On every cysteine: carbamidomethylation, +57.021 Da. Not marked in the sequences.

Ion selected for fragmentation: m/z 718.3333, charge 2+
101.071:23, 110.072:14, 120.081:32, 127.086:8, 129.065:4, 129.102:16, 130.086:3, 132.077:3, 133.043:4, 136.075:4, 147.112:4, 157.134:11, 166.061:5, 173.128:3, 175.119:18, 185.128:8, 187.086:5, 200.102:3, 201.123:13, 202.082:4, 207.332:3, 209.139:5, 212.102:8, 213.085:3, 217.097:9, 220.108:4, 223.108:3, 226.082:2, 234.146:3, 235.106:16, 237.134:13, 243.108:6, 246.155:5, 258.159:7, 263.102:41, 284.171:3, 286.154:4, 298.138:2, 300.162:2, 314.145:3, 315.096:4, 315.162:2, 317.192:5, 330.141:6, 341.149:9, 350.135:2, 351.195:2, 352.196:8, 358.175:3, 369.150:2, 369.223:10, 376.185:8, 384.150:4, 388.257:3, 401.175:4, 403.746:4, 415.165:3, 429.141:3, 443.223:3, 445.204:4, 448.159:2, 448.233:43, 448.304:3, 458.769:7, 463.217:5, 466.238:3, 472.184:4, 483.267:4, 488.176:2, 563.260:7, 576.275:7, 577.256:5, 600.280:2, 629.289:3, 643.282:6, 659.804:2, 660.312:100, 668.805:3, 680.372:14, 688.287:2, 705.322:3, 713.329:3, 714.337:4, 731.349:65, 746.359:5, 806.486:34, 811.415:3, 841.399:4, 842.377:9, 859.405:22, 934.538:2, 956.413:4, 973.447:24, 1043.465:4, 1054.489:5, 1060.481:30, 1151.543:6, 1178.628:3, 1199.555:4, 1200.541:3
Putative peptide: FDLSNQAPDMAAR (confidence 0.99)
Mods: none | Formula: C60H94N18O21S | Monoisotopic mass: 1434.6562 Da | Precursor error: -2.9 ppm | Intensity explained: 61% | Bond coverage: 11 of 12 | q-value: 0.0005 | Precursor neutral mass: 1434.652 Da
Assignments:
y1: 175.119
y2: 246.155
y3: 317.192
y4: 448.233
y5: 563.260
y6: 660.312
y7: 731.349
y8: 859.405
y9: 973.447
y10: 1060.481
b2: 263.102
b3: 376.185
b4: 463.217
b5: 577.256
b6: 705.322
y3-NH3: 300.162
y6-NH3: 643.282
y8-H2O: 841.399
y8-NH3: 842.377
b3-H2O: 358.175
b4-H2O: 445.204
b6-NH3: 688.287
a2: 235.106
internal LS-CO: 173.128
internal QA: 200.102
internal LS: 201.123
internal SN: 202.082
internal PD: 213.085
internal NQ: 243.108
internal NQA: 314.145
internal SNQ: 330.141
internal SNQA: 401.175
internal APDM: 415.165
internal LSNQ: 443.223
imm Q: 101.071
imm F: 120.081

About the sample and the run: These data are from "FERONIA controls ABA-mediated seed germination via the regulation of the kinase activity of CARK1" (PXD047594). Derived from Arabidopsis thaliana. Conditions of this sample: material: immunoprecipitated protein; extract: immunoprecipitation, tryptic digest. Proteolytic enzyme: trypsin. Acquired on Q Exactive HF with HCD.